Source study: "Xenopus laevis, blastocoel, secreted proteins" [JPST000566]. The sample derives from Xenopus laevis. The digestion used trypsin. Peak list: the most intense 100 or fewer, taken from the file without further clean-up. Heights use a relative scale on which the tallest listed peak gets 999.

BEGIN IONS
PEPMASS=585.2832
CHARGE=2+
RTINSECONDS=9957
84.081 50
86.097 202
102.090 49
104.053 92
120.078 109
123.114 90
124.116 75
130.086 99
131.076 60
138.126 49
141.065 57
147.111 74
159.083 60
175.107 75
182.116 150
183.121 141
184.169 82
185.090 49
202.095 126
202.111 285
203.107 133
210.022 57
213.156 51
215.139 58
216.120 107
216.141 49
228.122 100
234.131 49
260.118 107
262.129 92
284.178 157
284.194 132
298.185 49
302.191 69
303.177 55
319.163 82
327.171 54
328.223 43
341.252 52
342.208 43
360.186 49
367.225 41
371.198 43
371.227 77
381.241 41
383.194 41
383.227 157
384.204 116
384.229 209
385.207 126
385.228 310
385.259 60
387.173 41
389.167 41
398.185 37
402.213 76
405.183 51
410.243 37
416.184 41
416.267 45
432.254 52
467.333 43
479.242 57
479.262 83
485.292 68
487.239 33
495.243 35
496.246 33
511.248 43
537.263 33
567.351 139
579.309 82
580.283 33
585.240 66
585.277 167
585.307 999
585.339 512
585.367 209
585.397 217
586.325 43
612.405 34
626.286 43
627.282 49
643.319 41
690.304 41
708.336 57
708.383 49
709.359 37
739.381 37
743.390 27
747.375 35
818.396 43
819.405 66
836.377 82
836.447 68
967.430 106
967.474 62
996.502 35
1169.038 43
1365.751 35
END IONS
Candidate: TTMQEFLGDK, probability 0.99
Modifications: none
Molecular formula: C50H80N12O18S
Calculated monoisotopic mass: 1168.5434 Da
Mass error: +7.2 ppm
Explained intensity: 15%
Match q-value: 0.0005
Neutral mass: 1168.552 Da
Matched peaks:
147.111: y(1)
319.163: y(3)
432.254: y(4)
579.309: y(5)
708.336: y(6)
836.447: y(7)
967.474: y(8)
203.107: b(2)
130.086: y(1)-NH3
818.396: y(7)-H2O
819.405: y(7)-NH3
185.090: b(2)-H2O
175.107: a(2)
84.081: imm(K-NH3)
86.097: imm(L/I)
104.053: imm(M)
120.078: imm(F)